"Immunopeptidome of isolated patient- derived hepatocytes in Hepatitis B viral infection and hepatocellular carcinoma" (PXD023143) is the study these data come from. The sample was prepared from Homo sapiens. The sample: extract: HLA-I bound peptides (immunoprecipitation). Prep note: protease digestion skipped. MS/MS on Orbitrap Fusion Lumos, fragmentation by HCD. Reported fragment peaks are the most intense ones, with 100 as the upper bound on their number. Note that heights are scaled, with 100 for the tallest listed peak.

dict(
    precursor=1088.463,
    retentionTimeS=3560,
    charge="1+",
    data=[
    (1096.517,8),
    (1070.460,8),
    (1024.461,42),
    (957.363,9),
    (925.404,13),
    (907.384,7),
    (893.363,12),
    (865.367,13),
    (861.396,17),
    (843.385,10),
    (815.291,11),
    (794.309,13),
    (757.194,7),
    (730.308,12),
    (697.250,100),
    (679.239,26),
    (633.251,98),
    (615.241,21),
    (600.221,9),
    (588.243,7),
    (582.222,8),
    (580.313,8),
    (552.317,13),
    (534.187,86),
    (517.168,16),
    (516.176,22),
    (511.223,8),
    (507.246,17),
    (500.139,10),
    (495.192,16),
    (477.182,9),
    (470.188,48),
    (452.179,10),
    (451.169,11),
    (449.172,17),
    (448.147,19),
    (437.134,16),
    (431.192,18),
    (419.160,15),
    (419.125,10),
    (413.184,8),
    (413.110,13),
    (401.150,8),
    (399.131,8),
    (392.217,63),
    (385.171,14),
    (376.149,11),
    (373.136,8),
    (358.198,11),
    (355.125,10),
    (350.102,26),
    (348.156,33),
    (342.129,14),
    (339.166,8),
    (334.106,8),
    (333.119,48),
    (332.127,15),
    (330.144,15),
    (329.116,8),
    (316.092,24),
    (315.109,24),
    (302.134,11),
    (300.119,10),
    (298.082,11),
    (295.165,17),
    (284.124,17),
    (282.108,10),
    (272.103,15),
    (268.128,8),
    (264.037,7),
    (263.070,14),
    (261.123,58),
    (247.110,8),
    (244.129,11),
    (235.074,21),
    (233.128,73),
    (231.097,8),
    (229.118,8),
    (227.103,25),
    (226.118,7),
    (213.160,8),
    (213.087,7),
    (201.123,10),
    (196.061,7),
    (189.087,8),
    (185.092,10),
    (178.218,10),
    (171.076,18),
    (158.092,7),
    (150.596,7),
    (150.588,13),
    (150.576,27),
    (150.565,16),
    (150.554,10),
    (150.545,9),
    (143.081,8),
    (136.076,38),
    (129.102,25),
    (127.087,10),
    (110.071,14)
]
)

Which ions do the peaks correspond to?
y2 (295.17) | y3 (392.22) | y4 (507.25) | y8 (925.40) | b2 (261.12) | b3 (348.16) | b4 (495.19) | b5 (582.22) | b6 (697.25) | b7 (794.31) | b8 (957.36) | y8-CH4SO (861.40) | y8-H2O (907.38) | b4-CH4SO (431.19) | b4-H2O (477.18) | b6-CH4SO (633.25) | b6-H2O (679.24) | b7-CH4SO (730.31) | b8-CH4SO (893.36) | a2 (233.13) | precursor-CH4SO (1024.46) | precursor-H2O (1070.46) | int(SDP-H2O) (282.11) | int(SDP) (300.12) | int(PSM(+15.99)) (332.13) | int(M(+15.99)SD) (350.10) | int(DPY) (376.15) | int(PSM(+15.99)S) (419.16) | int(SM(+15.99)SD) (437.13) | int(PSM(+15.99)SD) (534.19) | imm(Y) (136.08)

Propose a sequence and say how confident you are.
* YPSM(+15.99)SDPYL	99%

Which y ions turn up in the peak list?
y2, y3, y4 and y8.

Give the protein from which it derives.
YTH domain-containing family protein 1 (YTHDF1, Q9BYJ9), residues 48 to 56.

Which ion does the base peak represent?
Ion: b6. m/z: 697.250. Corresponds to the first 6 residues (YPSMSD), charge 1+.